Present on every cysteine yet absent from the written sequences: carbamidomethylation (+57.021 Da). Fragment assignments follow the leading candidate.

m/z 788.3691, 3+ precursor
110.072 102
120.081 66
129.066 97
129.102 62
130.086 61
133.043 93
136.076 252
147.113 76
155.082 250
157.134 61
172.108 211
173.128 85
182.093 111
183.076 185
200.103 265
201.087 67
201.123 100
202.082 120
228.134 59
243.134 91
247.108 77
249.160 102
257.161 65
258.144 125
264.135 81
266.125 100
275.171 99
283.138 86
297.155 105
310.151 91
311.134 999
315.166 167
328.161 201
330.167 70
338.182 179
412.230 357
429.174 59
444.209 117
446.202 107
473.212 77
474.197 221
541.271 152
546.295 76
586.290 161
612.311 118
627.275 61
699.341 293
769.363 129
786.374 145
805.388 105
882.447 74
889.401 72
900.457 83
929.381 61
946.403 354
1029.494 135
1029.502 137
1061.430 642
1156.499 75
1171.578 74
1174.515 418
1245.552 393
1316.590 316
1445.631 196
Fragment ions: 147.113 [y1 +K]; 275.171 [y2 +Q]; 412.230 [y3 +H]; 541.271 [y4 +E]; 612.311 [y5 +A]; 699.341 [y6 +S]; 786.374 [y7 +S]; 946.403 [y8 +C]; 1061.430 [y9 +N(deam)]; 1174.515 [y10 +L]; 1245.552 [y11 +A]; 1316.590 [y12 +A]; 1445.631 [y13 +E]; 200.103 [b2 +QA]; 328.161 [b3 +Q]; 805.388 [b7]; 129.102 [y1-H2O]; 130.086 [y1-NH3]; 257.161 [y2-H2O]; 258.144 [y2-NH3]; 929.381 [y8-NH3]; 1156.499 [y10-H2O]; 182.093 [b2-H2O]; 183.076 [b2-NH3]; 310.151 [b3-H2O]; 311.134 [b3-NH3]; 473.212 [b4-H2O]; 474.197 [b4-NH3]; 900.457 [b8-H2O]; 1029.502 [b9-H2O]; 1171.578 [b11-H2O]; 172.108 [a2]; 173.128 [internal SL-CO]; 201.087 [internal EA]; 201.123 [internal SL]; 202.082 [internal NS]; 228.134 [internal IN]; 243.134 [internal LE]; 266.125 [internal HQ]; 297.155 [internal INS-H2O]; 315.166 [internal INS]; 330.167 [internal SLE]; 444.209 [internal NSLE]; 110.072 [imm H]; 133.043 [imm C(cam)]; 136.076 [imm Y]
Possible peptides:
1) QAQYINSLEAALN(deam)CSSAEHQK (99%)
Formula: C98H155N29O37S; Calculated monoisotopic mass: 2362.0859 Da; Error: -0.2 ppm; Intensity explained: 82%; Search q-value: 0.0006; Organism: Spodoptera frugiperda; Neutral mass: 2362.085 Da; Stretches of unproven order: Q1-A2, Y4-S7

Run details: The study covers Spodoptera frugiperda and Trichoplusia ni. Experimental condition: strain: Sf21; material: cells; extract: tryptic peptides, high pH reversed-phase prefractionated; method: MaxQuant Andromeda peak list, HCD FTMS. Proteolysis: trypsin. Fragment m/z values are singly charged equivalents where a charge could be assigned, and as recorded otherwise.